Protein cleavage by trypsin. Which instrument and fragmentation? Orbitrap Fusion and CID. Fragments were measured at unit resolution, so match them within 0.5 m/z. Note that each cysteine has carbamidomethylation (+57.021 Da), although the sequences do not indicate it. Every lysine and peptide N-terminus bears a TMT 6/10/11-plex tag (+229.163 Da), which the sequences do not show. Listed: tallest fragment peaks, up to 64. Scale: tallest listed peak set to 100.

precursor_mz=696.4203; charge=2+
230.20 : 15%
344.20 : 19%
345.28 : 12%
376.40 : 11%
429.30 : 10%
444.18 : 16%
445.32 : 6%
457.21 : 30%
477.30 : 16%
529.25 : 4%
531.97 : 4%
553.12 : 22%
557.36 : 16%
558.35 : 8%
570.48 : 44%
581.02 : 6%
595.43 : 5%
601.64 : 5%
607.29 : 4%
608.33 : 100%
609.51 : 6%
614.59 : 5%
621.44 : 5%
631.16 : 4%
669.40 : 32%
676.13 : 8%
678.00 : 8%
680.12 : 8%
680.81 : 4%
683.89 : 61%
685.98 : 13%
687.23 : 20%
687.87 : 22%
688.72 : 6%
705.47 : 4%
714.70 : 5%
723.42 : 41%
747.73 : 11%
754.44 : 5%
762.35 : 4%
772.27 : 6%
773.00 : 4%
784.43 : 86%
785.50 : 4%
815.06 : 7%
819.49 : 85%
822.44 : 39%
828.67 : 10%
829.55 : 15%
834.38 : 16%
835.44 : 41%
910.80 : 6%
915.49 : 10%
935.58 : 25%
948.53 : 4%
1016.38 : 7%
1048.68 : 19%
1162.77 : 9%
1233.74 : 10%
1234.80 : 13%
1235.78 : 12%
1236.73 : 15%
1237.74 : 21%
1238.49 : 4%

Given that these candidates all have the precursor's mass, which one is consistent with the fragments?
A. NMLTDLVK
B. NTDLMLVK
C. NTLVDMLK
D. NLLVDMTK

The answer is D. Matched b and y fragment ions: 4 for A, 5 for B, 8 for C and 14 for D.

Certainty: 0.99
Annotated peaks: y3 at 608.33; b5 at 784.43; b3 at 570.48; y4 at 723.42; y5 at 822.44; b4 at 669.40; b2 at 457.21; y6 at 935.58; prec-H2O²⁺ at 687.23; b1 at 344.20; y7 at 1048.68; y2 at 477.30; y1 at 376.40; b6 at 915.49; a2 at 429.30; y3 iso1 at 609.51; y4-H2O at 705.47; b5 iso1 at 785.50